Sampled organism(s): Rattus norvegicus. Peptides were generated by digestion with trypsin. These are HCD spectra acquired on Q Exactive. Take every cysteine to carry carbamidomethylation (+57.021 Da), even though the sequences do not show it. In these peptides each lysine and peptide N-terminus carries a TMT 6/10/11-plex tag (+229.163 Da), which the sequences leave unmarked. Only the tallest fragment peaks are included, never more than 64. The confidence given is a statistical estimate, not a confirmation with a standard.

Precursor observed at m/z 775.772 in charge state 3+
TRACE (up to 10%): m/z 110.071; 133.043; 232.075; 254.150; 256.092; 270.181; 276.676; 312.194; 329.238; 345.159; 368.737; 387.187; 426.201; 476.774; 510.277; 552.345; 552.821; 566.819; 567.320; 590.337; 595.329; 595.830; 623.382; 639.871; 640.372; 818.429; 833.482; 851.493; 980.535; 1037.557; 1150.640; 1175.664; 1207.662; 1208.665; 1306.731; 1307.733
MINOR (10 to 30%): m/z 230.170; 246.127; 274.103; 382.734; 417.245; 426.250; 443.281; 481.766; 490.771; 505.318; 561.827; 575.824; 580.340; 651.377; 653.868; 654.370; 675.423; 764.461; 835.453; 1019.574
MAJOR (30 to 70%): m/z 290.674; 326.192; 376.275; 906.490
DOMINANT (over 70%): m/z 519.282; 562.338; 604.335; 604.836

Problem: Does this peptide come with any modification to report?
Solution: No, there is none to report.

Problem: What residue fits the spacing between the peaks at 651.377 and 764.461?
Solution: The spacing of 113.084 matches leucine or isoleucine (L/I), whose residue mass is 113.084.

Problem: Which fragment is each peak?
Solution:
m/z 376.275: y1
m/z 505.318: y2
m/z 562.338: y3
m/z 675.423: y4
m/z 835.453: y5
m/z 906.490: y6
m/z 1019.574: y7
m/z 1175.664: y9
m/z 329.238: b1
m/z 443.281: b2
m/z 580.340: b3
m/z 290.674: b3²⁺
m/z 651.377: b4
m/z 326.192: b4²⁺
m/z 764.461: b5
m/z 382.734: b5²⁺
m/z 851.493: b6
m/z 426.250: b6²⁺
m/z 980.535: b7
m/z 490.771: b7²⁺
m/z 1037.557: b8
m/z 519.282: b8²⁺
m/z 1150.640: b9
m/z 575.824: b9²⁺
m/z 1207.662: b10
m/z 604.335: b10²⁺
m/z 1306.731: b11
m/z 653.868: b11²⁺
m/z 818.429: y5-NH3
m/z 833.482: b6-H2O
m/z 417.245: b6-H2O²⁺
m/z 481.766: b7-H2O²⁺
m/z 510.277: b8-H2O²⁺
m/z 566.819: b9-H2O²⁺
m/z 595.329: b10-H2O²⁺
m/z 552.345: a3
m/z 623.382: a4
m/z 232.075: internal AC
m/z 256.092: internal SEG-H2O
m/z 270.181: internal LGV
m/z 274.103: internal SEG
m/z 345.159: internal IAC
m/z 387.187: internal LSEG
m/z 110.071: immonium H
m/z 133.043: immonium C(cam)
m/z 230.170: tag ion
m/z 567.320: b9-H2O²⁺ 13C
m/z 595.830: b10-H2O²⁺ 13C
m/z 604.836: b10²⁺ 13C
m/z 654.370: b11²⁺ 13C
m/z 1208.665: b10 13C
m/z 1307.733: b11 13C

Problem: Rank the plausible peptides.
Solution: VNHALSEGLGVIACIGEK
Match confidence: 99%

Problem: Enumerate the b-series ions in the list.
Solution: b1, b2, b3, b4, b5, b6, b7, b8, b9, b10 and b11.

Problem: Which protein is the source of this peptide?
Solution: Triosephosphate isomerase (Tpi1, P48500), residues 114 to 131 (other genes whose proteins hold it: 3).

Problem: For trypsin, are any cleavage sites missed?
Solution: Zero.

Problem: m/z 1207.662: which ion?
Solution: You are looking at b10 at m/z 1207.662, which corresponds to the first 10 residues (VNHALSEGLG), charge 1+.